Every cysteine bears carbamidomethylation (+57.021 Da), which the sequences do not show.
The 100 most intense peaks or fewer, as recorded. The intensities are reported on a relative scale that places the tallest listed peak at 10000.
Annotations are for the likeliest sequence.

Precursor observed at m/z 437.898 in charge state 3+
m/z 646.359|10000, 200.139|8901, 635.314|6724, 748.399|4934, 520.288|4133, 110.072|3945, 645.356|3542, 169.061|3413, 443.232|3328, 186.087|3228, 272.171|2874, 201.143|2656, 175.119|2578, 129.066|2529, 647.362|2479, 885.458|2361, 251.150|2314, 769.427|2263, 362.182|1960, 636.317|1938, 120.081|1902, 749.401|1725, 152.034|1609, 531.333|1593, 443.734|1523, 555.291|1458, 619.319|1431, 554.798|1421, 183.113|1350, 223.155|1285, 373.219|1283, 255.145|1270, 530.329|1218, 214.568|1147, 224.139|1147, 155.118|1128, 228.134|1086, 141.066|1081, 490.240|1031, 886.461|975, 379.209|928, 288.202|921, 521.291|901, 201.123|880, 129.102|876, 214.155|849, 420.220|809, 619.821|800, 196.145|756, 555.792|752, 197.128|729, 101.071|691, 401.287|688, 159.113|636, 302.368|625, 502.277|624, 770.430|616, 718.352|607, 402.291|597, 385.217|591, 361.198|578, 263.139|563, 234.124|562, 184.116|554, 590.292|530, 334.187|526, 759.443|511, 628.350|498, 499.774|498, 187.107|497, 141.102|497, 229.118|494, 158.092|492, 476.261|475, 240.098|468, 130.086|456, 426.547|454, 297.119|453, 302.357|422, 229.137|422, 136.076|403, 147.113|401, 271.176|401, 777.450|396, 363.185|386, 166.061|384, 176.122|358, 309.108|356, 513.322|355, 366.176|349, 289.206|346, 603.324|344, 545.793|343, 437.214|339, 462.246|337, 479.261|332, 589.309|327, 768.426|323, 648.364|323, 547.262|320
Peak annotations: 175.119 y(1) | 272.171 y(2) | 373.219 y(3) | 520.288 y(4) | 635.314 y(5) | 748.399 y(6) | 885.458 y(7) | 443.232 y(7) 2+ | 499.774 y(8) 2+ | 186.087 b(2) | 255.145 y(2)-NH3 | 502.277 y(4)-H2O | 554.798 y(9)-H2O 2+ | 555.291 y(9)-NH3 2+ | 619.319 y(10)-NH3 2+ | 169.061 b(2)-NH3 | 297.119 b(3)-NH3 | 547.262 b(5)-NH3 | 158.092 a(2) | 201.123 ID-CO internal | 223.155 LH-CO internal | 229.118 ID internal | 251.150 LH internal | 366.176 HID internal | 379.209 QLH internal | 479.261 LHID internal | 101.071 immonium Q | 110.072 immonium H | 120.081 immonium F | 176.122 y(1) iso1 | 443.734 y(7) 2+ iso1 | 521.291 y(4) iso1 | 555.792 y(9)-NH3 2+ iso1 | 619.821 y(10)-NH3 2+ iso1 | 636.317 y(5) iso1 | 749.401 y(6) iso1 | 886.461 y(7) iso1
Peptide call: GQQLHIDFTPR
Assignment confidence: secure
Mods: none | Calculated monoisotopic mass: 1310.6731 Da | Backbone bonds with an ion: 9 of 10 | Neutral mass: 1310.672 Da | Order taken from the database: G1-Q2

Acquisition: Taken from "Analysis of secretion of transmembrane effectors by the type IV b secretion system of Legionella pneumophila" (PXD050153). The sample analysed here came from Legionella pneumophila. Protease for the digest: trypsin. The measurements used Q Exactive as the mass spectrometer and HCD for fragmentation.